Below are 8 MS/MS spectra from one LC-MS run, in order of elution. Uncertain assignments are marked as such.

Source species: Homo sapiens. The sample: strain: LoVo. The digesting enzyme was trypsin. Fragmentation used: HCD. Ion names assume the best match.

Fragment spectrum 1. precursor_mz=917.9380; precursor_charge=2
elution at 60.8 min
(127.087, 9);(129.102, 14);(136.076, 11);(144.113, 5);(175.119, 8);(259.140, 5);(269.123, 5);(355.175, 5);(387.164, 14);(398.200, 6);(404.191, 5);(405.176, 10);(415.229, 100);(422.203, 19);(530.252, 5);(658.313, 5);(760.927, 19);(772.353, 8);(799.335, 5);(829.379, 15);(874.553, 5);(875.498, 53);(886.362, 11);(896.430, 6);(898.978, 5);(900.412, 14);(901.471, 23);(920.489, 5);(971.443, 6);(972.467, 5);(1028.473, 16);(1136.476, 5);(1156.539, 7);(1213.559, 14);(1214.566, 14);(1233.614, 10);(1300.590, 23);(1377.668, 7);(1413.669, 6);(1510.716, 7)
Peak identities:
415.23,y4
530.25,y5 +D
658.31,y7 +GA
772.35,y9 +GG
829.38,y10 +G
900.41,y11 +A
971.44,y12 +A
1028.47,y13 +G
1156.54,y15 +GA
1213.56,y16 +G
1300.59,y17 +S
1413.67,y18 +L
259.14,b2 +(carb)-KS
422.20,b3 +Y
129.10,y1-H2O
398.20,y4-NH3
404.19,b3-H2O
405.18,b3-NH3
144.11,a1
269.12,PGN internal
136.08,Imm-Y
1214.57,y16 iso1
Sequences that fit:
  (carb)-KSYLSGGAGAAGGGGADPGNK	very strong, 99%

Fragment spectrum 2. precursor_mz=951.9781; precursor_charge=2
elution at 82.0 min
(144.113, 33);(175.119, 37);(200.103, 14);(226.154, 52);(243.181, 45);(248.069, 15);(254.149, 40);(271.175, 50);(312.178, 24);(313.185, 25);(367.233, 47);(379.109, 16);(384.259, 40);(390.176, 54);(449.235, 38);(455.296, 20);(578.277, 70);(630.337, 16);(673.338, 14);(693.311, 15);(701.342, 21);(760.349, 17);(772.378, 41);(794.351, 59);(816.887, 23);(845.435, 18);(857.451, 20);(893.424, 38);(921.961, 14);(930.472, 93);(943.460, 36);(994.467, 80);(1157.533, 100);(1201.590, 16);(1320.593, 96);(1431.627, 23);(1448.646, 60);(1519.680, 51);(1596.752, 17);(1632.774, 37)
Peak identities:
175.12,y1 +R
312.18,y2 +H
449.24,y3 +H
578.28,y4 +E
693.31,y5 +D
794.35,y6 +T
893.42,y7 +V
994.47,y8 +T
1157.53,y9 +Y
1320.59,y10 +Y
1448.65,y11 +Q
1519.68,y12 +A
760.35,y12++
1632.77,y13 +L
816.89,y13++
271.18,b2 +(carb)-KV
384.26,b3 +L
455.30,b4 +A
1431.63,y11-NH3
254.15,b2-NH3
367.23,b3-NH3
144.11,a1
243.18,a2
943.46,prec-NH3++
200.10,AQ internal
313.19,LAQ internal
Sequences that fit:
  (carb)-KVLAQYYTVTDEHHR	very strong, 99%

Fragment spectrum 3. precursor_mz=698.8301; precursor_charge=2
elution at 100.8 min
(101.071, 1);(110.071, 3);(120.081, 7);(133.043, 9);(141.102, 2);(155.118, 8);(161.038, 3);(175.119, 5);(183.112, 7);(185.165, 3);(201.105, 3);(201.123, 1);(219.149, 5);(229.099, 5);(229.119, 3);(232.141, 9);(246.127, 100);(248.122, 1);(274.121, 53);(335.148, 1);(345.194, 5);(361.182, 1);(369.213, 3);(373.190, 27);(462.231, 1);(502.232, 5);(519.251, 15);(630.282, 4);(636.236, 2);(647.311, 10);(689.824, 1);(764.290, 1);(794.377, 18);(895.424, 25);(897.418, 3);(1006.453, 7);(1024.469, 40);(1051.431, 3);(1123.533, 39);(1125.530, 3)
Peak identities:
175.12,y1 +R
232.14,y2 +G
361.18,y3 +E
462.23,y4 +T
519.25,y5 +G
647.31,y6 +Q
794.38,y7 +F
895.42,y8 +T
1024.47,y9 +E
1123.53,y10 +V
274.12,b2 +C(cam)L
373.19,b3 +V
502.23,b4 +E
630.28,y6-NH3
1006.45,y9-H2O
133.04,a1
246.13,a2
345.19,a3
689.82,prec-H2O++
201.12,VE-CO internal
229.12,VE internal
101.07,Imm-Q
120.08,Imm-F
Sequences that fit:
  C(cam)LVETFQGTEGR	very strong, 99%

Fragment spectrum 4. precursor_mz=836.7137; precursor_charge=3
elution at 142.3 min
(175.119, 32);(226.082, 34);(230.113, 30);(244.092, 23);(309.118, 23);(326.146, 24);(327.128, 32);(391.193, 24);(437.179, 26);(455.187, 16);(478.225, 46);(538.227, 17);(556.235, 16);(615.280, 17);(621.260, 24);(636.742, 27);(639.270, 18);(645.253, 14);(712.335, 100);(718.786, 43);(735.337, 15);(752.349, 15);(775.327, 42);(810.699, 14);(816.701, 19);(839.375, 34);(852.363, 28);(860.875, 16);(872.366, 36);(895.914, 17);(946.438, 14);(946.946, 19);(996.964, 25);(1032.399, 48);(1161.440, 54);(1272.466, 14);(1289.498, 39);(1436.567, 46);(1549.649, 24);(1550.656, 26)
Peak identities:
175.12,y1 +R
391.19,y3 +TD
478.23,y4 +S
615.28,y5 +H
712.34,y6 +P
872.37,y7 +C(cam)
1032.40,y8 +C(cam)
1161.44,y9 +E
1289.50,y10 +Q
645.25,y10++
1436.57,y11 +F
718.79,y11++
1549.65,y12 +L
775.33,y12++
839.38,y13++ +K
895.91,y14++ +I
946.44,y15++ +T
996.96,y16++ +T
1272.47,y10-NH3
636.74,y10-NH3++
230.11,TQ internal
326.15,HST internal
538.23,PHSTD internal
946.95,y15++ iso1
1550.66,y12 iso1
Sequences that fit:
  (carb)-ENTQTTIKLFQEC(cam)C(cam)PHSTDR	strong, 90%
  ENTQTTIK(carb)LFQEC(cam)C(cam)PHSTDR	very weak, 5%

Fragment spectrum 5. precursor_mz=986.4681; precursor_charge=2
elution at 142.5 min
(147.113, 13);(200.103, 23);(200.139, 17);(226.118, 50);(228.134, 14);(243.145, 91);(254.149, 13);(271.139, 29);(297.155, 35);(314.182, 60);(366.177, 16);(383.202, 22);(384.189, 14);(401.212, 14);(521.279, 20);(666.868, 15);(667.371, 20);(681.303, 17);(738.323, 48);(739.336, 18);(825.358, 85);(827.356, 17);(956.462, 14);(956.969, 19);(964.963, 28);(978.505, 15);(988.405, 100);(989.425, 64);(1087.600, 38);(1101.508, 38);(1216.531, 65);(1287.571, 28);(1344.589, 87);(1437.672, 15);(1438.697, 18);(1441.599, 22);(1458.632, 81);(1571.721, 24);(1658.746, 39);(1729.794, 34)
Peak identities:
147.11,y1 +K
521.28,y4 +C(cam)TL
681.30,y5 +C(cam)
738.32,y6 +G
825.36,y7 +S
1101.51,y9 +IY
1216.53,y10 +D
1287.57,y11 +A
1344.59,y12 +G
1458.63,y13 +N
1571.72,y14 +L
1658.75,y15 +S
1729.79,y16 +A
243.15,b2 +(carb)-AK
314.18,b3 +A
401.21,b4 +S
1441.60,y13-NH3
226.12,b2-NH3
297.16,b3-NH3
383.20,b4-H2O
384.19,b4-NH3
200.14,KA internal
228.13,LN internal
Sequences that fit:
  (carb)-AKASLNGADIYSGC(cam)C(cam)TLK	strong, 95%
  AK(carb)ASLNGADIYSGC(cam)C(cam)TLK	very weak, 5%

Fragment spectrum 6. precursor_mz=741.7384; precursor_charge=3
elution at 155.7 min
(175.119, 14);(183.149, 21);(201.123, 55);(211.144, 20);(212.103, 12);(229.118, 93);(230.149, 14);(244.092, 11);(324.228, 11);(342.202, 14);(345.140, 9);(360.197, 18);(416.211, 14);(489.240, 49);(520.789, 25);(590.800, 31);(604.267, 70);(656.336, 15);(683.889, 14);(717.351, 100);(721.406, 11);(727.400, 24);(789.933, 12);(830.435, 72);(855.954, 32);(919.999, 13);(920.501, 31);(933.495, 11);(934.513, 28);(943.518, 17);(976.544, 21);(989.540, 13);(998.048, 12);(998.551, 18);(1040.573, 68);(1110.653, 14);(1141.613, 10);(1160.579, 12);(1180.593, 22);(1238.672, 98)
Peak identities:
175.12,y1 +R
360.20,y3 +QG
489.24,y4 +E
604.27,y5 +D
717.35,y6 +L
830.44,y7 +I
943.52,y8 +L
1040.57,y9 +P
520.79,y9++
1141.61,y10 +T
1238.67,y11 +P
683.89,y12++ +K
855.95,y15++ +DQT
920.00,y16++ +K
976.54,y17++ +L
789.93,y14-NH3++
183.15,PL-CO internal
201.12,LD-CO internal
211.14,PL internal
229.12,LD internal
230.15,TK internal
244.09,DQ internal
324.23,PLI internal
342.20,ILD internal
345.14,DQT internal
Sequences that fit:
  (carb)-VELKDQTKPTPLILDEQGR	very strong, 98%

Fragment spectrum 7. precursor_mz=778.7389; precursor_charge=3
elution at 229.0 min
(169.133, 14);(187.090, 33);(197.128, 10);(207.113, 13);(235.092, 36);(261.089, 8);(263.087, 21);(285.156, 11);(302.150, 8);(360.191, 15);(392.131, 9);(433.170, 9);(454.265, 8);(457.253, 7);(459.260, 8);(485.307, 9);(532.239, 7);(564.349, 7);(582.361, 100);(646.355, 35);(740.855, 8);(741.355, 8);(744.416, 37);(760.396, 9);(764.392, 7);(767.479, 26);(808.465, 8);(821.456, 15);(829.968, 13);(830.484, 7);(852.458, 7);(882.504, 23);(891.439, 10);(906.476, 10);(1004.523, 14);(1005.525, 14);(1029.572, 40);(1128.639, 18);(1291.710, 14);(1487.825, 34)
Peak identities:
485.31,y4
582.36,y5 +P
767.48,y7 +GK
882.50,y8 +D
1029.57,y9 +F
1128.64,y10 +V
1291.71,y11 +Y
646.36,y11++
1487.83,y13 +PV
744.42,y13++
808.47,y14++ +K
169.13,PV-CO internal
197.13,PV internal
261.09,ME internal
285.16,NGI internal
360.19,PVY internal
459.26,PVYV internal
Sequences that fit:
  (carb)-MMENGIKPVYVFDGKPPQLK	moderate, 65%
  MMENGIK(carb)PVYVFDGKPPQLK	very weak, 25%

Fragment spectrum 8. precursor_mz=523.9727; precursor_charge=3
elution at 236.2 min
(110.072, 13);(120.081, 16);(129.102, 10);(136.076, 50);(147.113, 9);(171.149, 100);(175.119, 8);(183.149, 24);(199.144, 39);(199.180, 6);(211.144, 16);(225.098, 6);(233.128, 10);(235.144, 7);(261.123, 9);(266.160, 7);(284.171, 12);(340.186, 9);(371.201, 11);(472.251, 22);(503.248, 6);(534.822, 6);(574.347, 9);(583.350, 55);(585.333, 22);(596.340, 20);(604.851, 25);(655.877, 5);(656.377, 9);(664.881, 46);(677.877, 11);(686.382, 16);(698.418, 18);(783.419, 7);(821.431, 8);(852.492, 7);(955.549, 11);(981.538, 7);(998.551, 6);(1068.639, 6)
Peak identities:
147.11,y1 +K
284.17,y2 +H
371.20,y3 +S
472.25,y4 +T
585.33,y5 +L
698.42,y6 +L
955.55,y8 +EK
1068.64,y9 +L
534.82,y9++
583.35,y10++ +P
664.88,y11++ +Y
129.10,y1-H2O
266.16,y2-H2O
574.35,y10-H2O++
655.88,y11-H2O++
183.15,PL-CO internal
211.14,PL internal
225.10,SH internal
233.13,YP-CO internal
261.12,YP internal
340.19,PLE internal
503.25,YPLE internal
110.07,Imm-H
136.08,Imm-Y
Sequences that fit:
  (carb)-VVYPLEKLLTSHK	very strong, 99%